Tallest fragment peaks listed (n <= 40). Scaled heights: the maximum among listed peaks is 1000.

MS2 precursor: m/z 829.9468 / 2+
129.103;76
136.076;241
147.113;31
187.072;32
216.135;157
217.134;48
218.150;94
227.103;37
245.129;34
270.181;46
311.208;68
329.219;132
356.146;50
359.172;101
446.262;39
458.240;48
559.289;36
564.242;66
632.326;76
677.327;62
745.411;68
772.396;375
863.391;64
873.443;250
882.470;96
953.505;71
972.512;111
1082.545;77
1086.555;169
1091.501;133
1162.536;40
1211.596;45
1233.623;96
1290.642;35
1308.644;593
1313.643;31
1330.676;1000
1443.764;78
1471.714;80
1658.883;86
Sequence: SKIPFNVTPGSEQVR
Match confidence: high, 99%
Elemental formula: C73H119N21O23
Calculated mass: 1657.8788 Da
Explained intensity: 57%
Protein: Aconitate hydratase, mitochondrial (LOC113494725, A0A7E5VL02)
Residues: 416-430
Taxon: Trichoplusia ni
Precursor neutral mass: 1657.879 Da
Ions assigned:
  772.396 y7
  873.443 y8
  972.512 y9
  1086.555 y10
  1233.623 y11
  1330.676 y12
  1443.764 y13
  216.135 b2
  329.219 b3
  1313.643 y12-NH3
  311.208 b3-H2O
  1658.883 p
  217.134 internal PF-CO
  245.129 internal PF
  359.172 internal PFN
  458.240 internal PFNV
  559.289 internal PFNVT

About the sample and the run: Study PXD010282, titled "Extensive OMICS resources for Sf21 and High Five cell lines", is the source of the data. The study's record names Spodoptera frugiperda and Trichoplusia ni. Sample details: strain: High Five; material: cells; extract: tryptic peptides, high pH reversed-phase prefractionated; method: MaxQuant Andromeda peak list, HCD FTMS. Protease: trypsin. These are deconvoluted peaks, so an ion of higher charge, the precursor included, can appear at its 1+ m/z.